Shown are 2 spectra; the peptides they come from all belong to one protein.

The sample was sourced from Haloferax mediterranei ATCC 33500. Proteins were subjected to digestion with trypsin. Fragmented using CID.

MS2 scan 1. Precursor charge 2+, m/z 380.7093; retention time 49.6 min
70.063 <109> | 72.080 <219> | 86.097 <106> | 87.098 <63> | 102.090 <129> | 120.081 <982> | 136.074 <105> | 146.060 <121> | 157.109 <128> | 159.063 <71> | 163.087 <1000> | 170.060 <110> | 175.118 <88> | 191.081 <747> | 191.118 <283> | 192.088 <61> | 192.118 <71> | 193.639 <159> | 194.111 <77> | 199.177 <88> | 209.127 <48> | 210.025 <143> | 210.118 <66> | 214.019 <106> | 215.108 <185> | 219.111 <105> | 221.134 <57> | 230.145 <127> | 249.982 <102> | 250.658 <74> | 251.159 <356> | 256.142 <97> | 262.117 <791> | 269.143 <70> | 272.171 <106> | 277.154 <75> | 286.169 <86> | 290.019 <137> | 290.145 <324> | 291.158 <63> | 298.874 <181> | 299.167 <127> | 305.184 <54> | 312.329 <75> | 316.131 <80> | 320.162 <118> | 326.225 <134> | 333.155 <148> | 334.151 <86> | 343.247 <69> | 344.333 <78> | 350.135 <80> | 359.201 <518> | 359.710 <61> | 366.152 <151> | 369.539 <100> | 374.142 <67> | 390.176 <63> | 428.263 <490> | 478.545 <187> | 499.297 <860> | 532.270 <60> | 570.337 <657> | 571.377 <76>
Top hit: [Carbamyl]-FAAGVPR (0.90)
Annotation: immonium P (70.063), immonium V (72.080), immonium F (120.081), y1-H2O (157.109), a1 (163.087), y1 (175.118), b1 (191.081), b2 (262.117), y2 (272.171), y6-NH3^2 (277.154), b3 (333.155), b4 (390.176), y4 (428.263), y5 (499.297), y6 (570.337)

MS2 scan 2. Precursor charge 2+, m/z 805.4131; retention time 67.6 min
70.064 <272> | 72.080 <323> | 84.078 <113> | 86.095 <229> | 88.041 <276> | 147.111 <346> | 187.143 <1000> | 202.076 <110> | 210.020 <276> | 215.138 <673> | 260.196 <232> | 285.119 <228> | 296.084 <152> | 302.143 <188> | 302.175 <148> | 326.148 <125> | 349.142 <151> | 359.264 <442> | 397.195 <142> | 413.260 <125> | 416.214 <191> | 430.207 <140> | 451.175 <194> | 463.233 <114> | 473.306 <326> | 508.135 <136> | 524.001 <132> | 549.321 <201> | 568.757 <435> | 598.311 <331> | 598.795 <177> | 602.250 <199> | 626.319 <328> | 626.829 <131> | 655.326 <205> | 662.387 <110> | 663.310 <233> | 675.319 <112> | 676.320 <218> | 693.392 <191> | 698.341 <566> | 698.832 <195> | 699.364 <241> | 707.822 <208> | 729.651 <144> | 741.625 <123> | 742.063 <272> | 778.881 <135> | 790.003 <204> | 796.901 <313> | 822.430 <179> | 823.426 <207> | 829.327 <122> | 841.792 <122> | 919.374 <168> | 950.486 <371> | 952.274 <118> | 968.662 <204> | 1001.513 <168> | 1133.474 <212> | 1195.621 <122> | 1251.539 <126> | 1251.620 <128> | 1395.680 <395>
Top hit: TISGGPFQEGYNVIK (0.99)
Annotation: immonium P (70.064), immonium V (72.080), immonium L/I (86.095), y1 (147.111), a2 (187.143), b2 (215.138), y2 (260.196), b3 (302.175), y3 (359.264), b5 (416.214), GPFQ internal (430.207), y4 (473.306), y11^2 (626.319), y6 (693.392), y13^2 (698.341), precursor-NH3^2 (796.901), y7 (822.430), y8 (950.486), b12 (1251.539), y11 (1251.620), y13 (1395.680)

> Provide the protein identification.
NADH dehydrogenase (nuoB, I3R385).

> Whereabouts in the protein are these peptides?
FAAGVPR (88-94), TISGGPFQEGYNVIK (137-151).

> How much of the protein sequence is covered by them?
Sequence coverage is 9% (22 of 233 residues).